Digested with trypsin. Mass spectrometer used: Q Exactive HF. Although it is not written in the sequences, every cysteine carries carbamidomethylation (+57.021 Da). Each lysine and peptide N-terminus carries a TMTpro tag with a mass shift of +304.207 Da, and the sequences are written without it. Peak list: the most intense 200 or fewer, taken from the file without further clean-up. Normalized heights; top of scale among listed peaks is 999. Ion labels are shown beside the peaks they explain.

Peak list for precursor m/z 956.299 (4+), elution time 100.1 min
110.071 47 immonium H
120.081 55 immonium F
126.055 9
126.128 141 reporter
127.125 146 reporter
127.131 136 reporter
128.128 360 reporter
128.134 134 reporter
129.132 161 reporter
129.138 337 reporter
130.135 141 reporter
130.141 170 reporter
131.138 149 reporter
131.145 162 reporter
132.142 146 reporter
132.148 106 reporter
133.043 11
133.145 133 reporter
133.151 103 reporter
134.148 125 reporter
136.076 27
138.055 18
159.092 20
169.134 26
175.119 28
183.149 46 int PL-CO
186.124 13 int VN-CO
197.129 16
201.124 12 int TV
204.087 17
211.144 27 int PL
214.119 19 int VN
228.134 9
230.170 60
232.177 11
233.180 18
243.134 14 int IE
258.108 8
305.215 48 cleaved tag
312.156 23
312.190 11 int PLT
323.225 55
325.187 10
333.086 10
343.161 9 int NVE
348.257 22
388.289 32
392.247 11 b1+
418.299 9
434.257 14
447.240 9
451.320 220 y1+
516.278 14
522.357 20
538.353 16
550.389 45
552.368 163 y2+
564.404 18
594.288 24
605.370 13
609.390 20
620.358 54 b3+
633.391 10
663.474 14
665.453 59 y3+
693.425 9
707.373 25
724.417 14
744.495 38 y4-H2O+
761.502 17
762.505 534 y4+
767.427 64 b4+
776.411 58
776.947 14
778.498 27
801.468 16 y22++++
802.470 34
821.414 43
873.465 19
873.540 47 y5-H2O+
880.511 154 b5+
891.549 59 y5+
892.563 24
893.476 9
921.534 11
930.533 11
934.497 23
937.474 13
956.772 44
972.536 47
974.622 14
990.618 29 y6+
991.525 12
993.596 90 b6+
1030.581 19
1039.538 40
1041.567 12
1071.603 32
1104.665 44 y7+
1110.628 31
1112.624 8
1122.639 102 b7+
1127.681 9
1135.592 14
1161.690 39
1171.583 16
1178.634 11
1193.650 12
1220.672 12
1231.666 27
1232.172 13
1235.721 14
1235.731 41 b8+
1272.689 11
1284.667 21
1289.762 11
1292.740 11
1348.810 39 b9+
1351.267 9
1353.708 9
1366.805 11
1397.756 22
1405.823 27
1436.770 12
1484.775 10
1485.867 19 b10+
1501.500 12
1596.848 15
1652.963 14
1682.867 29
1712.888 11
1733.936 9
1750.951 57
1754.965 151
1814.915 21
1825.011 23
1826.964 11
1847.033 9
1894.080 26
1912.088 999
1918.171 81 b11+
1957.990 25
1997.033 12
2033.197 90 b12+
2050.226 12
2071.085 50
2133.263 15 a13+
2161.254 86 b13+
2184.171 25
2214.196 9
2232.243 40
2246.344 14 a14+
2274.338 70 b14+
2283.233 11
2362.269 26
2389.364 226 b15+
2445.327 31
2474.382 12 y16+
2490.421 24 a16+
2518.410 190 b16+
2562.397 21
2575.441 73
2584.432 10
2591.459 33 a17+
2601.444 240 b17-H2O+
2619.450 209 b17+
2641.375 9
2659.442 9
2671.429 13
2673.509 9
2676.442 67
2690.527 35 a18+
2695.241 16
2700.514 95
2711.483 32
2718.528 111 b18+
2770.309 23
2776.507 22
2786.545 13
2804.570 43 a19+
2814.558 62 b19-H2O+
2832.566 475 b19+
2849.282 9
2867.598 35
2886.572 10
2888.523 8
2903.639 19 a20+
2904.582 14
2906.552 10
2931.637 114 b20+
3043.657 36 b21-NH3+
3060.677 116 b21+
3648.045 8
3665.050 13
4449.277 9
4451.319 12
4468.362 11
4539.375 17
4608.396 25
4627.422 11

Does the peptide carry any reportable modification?
No, nothing to report.

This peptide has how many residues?
Its length is 25 residues.

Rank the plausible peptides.
SLDFLIELLHKDQLDETVNVEPLTK [confident]